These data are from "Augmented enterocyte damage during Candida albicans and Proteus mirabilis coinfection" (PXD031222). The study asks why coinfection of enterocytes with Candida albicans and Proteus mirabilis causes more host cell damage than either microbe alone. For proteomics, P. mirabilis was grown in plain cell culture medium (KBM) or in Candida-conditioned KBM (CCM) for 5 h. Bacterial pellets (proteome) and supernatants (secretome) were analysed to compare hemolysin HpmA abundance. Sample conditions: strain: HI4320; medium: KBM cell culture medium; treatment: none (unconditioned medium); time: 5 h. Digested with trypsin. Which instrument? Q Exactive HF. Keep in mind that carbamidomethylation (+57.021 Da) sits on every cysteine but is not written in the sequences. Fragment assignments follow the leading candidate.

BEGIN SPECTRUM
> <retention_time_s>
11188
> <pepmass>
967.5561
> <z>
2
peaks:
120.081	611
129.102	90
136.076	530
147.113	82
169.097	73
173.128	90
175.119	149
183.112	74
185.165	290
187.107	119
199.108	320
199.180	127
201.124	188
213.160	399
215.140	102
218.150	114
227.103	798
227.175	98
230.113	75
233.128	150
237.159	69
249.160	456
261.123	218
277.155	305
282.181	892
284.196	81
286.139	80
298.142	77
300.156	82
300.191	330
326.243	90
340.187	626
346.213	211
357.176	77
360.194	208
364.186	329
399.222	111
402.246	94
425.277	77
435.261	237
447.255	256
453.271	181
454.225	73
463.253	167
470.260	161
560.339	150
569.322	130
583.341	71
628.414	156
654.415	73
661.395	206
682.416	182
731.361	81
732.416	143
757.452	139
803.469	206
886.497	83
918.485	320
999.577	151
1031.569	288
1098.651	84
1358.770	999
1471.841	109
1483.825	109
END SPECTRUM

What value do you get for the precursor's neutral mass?
Applying (m/z − 1.00728) × 2 yields 1933.098 Da.

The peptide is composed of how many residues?
16 residues long.

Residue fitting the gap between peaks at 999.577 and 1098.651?
For a gap of 99.074, the match is valine (V), with residue mass 99.068.

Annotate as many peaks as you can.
{"y1 +R": 175.12, "y3 +LN": 402.25, "y5 +LL": 628.41, "y6 +E": 757.45, "y7 +E": 886.50, "y8 +I": 999.58, "y9 +V": 1098.65, "y11 +PY": 1358.77, "y12 +I": 1471.84, "b2 +VS": 187.11, "b3 +L": 300.19, "b4 +Y": 463.25, "b2-H2O": 169.10, "b3-H2O": 282.18, "a4": 435.26, "int PYV": 360.19, "int SLY": 364.19, "int PYVIEE": 731.36, "imm. Y": 136.08}

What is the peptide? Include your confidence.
{"VSLYIPYVIEELLLNR": "99%"}

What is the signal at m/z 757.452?
m/z 757.452 represents y6, namely the last 6 residues (ELLLNR), charge 1+.